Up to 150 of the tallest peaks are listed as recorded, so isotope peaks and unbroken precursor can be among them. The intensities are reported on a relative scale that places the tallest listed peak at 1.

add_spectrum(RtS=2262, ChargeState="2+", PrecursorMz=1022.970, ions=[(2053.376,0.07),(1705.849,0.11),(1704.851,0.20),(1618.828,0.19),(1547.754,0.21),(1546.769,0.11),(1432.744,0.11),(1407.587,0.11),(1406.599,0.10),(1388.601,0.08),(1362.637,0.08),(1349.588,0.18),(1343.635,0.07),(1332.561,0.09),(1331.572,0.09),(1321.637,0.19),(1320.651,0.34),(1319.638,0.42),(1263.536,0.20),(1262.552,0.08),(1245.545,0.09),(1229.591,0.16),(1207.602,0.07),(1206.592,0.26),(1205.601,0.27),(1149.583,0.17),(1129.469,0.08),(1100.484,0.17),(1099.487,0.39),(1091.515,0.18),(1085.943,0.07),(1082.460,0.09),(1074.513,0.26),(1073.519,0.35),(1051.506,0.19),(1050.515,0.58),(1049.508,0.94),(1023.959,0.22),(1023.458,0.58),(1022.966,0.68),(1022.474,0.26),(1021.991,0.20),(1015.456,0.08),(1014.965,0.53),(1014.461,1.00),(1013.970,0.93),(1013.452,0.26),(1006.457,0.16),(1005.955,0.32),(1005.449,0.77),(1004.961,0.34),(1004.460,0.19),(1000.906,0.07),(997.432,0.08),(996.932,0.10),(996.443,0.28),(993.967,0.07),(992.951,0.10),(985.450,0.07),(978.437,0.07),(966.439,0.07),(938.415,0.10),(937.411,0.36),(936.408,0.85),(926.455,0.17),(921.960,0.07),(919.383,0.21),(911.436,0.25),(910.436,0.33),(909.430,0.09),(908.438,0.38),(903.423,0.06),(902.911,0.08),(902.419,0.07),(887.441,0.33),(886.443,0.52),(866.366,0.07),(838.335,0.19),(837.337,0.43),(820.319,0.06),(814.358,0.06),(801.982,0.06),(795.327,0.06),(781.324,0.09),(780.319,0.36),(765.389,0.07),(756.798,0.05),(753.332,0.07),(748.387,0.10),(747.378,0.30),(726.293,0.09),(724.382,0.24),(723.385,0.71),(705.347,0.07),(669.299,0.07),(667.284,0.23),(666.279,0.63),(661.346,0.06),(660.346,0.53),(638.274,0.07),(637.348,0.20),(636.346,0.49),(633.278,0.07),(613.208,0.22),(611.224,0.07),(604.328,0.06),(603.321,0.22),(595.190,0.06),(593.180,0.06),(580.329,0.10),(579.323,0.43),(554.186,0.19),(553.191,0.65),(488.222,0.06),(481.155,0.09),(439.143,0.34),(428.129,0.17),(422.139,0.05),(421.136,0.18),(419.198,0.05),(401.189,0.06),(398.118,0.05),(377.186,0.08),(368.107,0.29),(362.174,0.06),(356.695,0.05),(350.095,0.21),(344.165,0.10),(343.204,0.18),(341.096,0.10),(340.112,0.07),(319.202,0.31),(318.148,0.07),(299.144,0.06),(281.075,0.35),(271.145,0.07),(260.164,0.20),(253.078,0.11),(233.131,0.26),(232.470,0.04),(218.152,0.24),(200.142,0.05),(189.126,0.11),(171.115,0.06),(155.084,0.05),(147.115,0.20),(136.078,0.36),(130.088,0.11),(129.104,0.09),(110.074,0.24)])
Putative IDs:
- (+43.01)-C(+57.02)HSANLNGVYYSGPYTAK (confidence 0.99)
Modifications: carbamylation on the N-terminus and carbamidomethylation on C1
Molecular formula: C89H129N25O29S
Source protein: Fibrinogen-like protein 1 (FGL1, Q08830)
Observed mass: 2043.925 Da
Order taken from the database: C1-H2, S3-A4, G8-V9, P14-Y15
Fragment annotation: 110.074: imm H; 129.104: y1-18; 130.088: y1-17; 136.078: imm Y; 147.115: y1; 200.142: y2-18; 218.152: y2; 271.145: internal NGV; 318.148: internal GPY; 319.202: y3; 344.165: internal PYT-18; 362.174: internal PYT; 419.198: internal GPYT; 579.323: y5; 580.329: y5 isotope; 636.346: y6; 637.348: y6 isotope; 723.385: y7; 724.382: y7 isotope; 765.389: y14-17^2; 886.443: y8; 887.441: y8 isotope; 978.437: b9-18; 996.443: b9; 1013.970: prec-18^2; 1049.508: y9; 1050.515: y9 isotope; 1205.601: y11; 1319.638: y12; 1320.651: y12 isotope; 1432.744: y13; 1546.769: y14; 1704.851: y16; 1705.849: y16 isotope

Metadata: Source organism: Homo sapiens. Digestion: trypsin. Fragmentation | HCD.